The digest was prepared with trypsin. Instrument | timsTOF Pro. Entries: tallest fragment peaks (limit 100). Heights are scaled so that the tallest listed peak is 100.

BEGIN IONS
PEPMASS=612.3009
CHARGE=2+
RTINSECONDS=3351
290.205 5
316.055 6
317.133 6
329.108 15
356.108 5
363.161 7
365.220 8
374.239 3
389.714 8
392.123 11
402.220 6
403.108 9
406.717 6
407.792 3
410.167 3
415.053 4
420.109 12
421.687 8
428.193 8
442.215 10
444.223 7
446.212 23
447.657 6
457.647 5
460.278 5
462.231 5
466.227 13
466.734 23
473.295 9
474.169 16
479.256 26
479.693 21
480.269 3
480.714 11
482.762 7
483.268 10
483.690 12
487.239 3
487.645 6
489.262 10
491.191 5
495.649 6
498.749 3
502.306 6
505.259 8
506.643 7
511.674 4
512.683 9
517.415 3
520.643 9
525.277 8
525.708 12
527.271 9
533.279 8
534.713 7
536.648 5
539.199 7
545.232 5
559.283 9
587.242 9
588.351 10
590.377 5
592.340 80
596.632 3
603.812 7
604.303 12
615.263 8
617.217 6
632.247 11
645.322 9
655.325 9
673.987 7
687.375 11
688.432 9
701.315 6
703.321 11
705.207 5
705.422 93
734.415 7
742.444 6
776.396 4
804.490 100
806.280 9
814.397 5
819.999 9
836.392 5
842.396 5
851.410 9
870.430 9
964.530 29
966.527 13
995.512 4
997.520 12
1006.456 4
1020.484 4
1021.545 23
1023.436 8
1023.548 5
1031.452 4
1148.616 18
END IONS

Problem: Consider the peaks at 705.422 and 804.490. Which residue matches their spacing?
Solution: Gap 99.068: valine (V), residue mass 99.068.

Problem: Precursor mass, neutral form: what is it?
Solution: By the relation M = (m/z − 1.00728) × 2, M is 1222.587 Da.

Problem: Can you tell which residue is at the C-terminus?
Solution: Lysine, symbol K.

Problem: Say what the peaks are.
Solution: y(4) (479.256) | y(5) (592.340) | y(6) (705.422) | y(7) (804.490) | y(8)(2+) (482.762) | y(9) (1021.545) | b(9) (1006.456) | y(4)-NH3 (462.231)

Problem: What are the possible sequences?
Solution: SDGC[Carbamidomethyl]VILNFAK, 0.99

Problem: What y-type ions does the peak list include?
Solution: y4, y5, y6, y7, y8 and y9.

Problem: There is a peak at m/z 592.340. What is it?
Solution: You are looking at y(5) at m/z 592.340, which corresponds to the last 5 residues (LNFAK), charge 1+.

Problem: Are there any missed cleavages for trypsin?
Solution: Count: 0.

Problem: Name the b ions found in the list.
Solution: b9.